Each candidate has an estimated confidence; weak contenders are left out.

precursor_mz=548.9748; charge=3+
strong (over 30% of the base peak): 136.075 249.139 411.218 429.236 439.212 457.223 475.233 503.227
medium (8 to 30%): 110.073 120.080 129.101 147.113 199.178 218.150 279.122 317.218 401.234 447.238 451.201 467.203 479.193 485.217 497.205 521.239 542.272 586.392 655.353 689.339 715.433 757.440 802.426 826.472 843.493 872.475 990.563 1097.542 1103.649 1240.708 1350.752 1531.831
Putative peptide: IYQHLFQEGVLVAK
Probability correct: 99%
Alternative assignments: none
Mass error: -0.6 ppm; Explained intensity: 36%; Cleavages seen: 10 of 13; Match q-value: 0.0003; Measured neutral mass: 1643.903 Da; Residues whose order the peaks leave open: Y2-Q3, G9-L11
Fragment annotation: immonium H at 110.073; immonium F at 120.080; y1-H2O+ at 129.101; immonium Y at 136.075; y1+ at 147.113; y2+ at 218.150; y3+ at 317.218; b4+ at 542.272; y6+ at 586.392; b5+ at 655.353; y7+ at 715.433; b6+ at 802.426; y8-NH3+ at 826.472; y8+ at 843.493; y9+ at 990.563; y10+ at 1103.649; y11+ at 1240.708; y12-H2O+ at 1350.752; y13+ at 1531.831

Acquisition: Proteolytic enzyme: trypsin.